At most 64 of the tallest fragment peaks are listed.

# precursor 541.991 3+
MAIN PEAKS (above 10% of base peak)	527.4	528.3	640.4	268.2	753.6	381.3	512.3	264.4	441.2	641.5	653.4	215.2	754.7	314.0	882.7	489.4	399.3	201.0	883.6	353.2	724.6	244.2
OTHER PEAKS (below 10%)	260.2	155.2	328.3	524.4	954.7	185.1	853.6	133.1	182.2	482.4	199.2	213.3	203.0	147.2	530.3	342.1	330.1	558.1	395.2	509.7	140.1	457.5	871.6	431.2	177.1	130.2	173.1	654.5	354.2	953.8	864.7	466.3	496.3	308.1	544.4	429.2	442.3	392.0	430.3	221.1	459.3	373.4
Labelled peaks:
147.2 → y1
260.2 → y2
264.4 → y5 2+
373.4 → y3
431.2 → a4
441.2 → b4-H2O
442.3 → b4-H2O iso1
459.3 → b4
527.4 → y5
528.3 → y5 iso1
640.4 → y6
641.5 → y6 iso1
653.4 → b6-H2O
654.5 → b6-H2O iso1
753.6 → y7
754.7 → y7 iso1
871.6 → b8
882.7 → y8
Peptide call: ETLDVLAEILPGIIK
Conf.: 99%
Calculated monoisotopic mass: 1622.9495 Da
Backbone bonds with an ion: 8 of 14
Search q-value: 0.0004
Taxon: Methylorubrum extorquens
Neutral mass: 1622.951 Da

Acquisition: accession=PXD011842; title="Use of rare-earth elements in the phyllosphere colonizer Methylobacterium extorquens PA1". The sample analysed here came from Methylorubrum extorquens PA1. Sample details: strain: PA1; material: bacterial cells. The digesting enzyme was trypsin. The peptide ions were fragmented by HCD; the mass spectrometer was Orbitrap Fusion. Fragment m/z values are accurate only to about 0.5.